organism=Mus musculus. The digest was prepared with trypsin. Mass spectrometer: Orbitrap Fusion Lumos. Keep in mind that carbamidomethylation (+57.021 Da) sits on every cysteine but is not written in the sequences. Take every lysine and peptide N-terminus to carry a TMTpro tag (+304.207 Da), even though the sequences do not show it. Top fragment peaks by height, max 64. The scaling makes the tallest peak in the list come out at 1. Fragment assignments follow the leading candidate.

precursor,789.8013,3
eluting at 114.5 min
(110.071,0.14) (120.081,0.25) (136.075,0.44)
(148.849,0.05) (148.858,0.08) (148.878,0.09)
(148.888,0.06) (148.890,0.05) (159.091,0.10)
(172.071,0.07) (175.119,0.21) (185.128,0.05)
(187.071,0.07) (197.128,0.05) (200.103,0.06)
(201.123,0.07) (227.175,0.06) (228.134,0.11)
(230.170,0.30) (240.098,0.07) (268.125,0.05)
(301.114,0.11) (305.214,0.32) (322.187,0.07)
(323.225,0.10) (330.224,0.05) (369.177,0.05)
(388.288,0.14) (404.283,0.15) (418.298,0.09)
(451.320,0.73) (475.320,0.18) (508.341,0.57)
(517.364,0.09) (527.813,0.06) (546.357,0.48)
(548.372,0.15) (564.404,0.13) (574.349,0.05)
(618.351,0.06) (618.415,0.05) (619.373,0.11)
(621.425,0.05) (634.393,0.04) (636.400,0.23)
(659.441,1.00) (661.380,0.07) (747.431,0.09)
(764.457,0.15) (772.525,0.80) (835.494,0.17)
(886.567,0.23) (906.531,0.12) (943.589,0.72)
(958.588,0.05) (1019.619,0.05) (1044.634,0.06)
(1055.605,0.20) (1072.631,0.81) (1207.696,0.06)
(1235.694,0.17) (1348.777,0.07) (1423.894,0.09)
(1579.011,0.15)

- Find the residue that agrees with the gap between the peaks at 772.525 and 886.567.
  Subtraction gives 114.042, which matches the residue mass of asparagine (N) (114.043).

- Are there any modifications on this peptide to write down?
  The answer is no.

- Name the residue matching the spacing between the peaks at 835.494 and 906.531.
  A residue mass of 71.037, that of alanine (A), matches the observed gap of 71.037.

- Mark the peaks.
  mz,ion
451.320,y1 +K
508.341,y2 +G
636.400,y3 +Q
764.457,y4 +Q
835.494,y5 +A
906.531,y6 +A
1019.619,y7 +L
475.320,b2 +GL
546.357,b3 +A
659.441,b4 +L
772.525,b5 +L
886.567,b6 +N
943.589,b7 +G
1072.631,b8 +E
1235.694,b9 +Y
1348.777,b10 +L
619.373,y3-NH3
747.431,y4-NH3
1055.605,b8-NH3
1044.634,a8
1207.696,a9
172.071,int(NG)
185.128,int(LA)
187.071,int(GE)
200.103,int(AQ)
227.175,int(LL)
228.134,int(LN)
301.114,int(NGE)
136.075,immonium Y
305.214,whole tag

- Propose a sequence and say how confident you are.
  GLALLNGEYLLAAQQGK 0.99

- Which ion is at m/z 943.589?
  The identity of the m/z 943.589 peak is b7: the first 7 residues (GLALLNG), charge 1+.